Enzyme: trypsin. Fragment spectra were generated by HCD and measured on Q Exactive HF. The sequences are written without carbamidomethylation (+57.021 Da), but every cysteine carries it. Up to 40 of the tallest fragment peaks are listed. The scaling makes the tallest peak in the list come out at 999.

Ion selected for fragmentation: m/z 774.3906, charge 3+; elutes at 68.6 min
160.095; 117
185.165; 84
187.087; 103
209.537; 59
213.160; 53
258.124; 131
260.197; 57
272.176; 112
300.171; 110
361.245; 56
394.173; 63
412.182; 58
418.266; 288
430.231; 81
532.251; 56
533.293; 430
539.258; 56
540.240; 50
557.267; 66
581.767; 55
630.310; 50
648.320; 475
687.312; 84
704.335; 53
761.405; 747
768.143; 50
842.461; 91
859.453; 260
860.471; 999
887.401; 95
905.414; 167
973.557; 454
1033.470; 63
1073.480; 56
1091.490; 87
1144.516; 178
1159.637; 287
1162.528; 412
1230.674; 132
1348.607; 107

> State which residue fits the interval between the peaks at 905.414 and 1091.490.
The gap equals 186.076 and corresponds to tryptophan (W), which has a residue mass of 186.079.

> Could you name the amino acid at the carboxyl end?
The residue is lysine (K).

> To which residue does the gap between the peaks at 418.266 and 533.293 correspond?
A difference of 115.027 is observed; it matches asparagine (N) with deamidation, residue mass 115.027.

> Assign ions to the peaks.
y(8)+ 860.47
y(7)+ 761.41
y(6)+ 648.32
y(9)+ 973.56
y(5)+ 533.29
b(12)+ 1162.53
y(4)+ 418.27
y(10)+ 1159.64
b(12)-H2O+ 1144.52
b(10)+ 905.41
y(11)+ 1230.67
int(WA) 258.12
int(WL-CO) 272.18
int(WL) 300.17
b(13)+ 1348.61
b(10)-H2O+ 887.40
y(8)-H2O+ 842.46
b(11)+ 1091.49
b(7)-NH3+ 687.31
int(LV-CO) 185.17
b(6)+ 557.27
b(5)-NH3+ 412.18
y(2)+ 260.20
b(11)-H2O+ 1073.48
y(3)+ 361.25
b(6)-H2O+ 539.26
int(LV) 213.16
b(7)+ 704.34
b(6)-NH3+ 540.24
y(6)-H2O+ 630.31

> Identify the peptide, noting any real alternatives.
QAGATQFGSGWAWLVLDN(deam)GTLK (prob. 99%)

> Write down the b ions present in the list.
b6, b7, b10, b11, b12 and b13.

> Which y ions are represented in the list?
y2, y3, y4, y5, y6, y7, y8, y9, y10 and y11.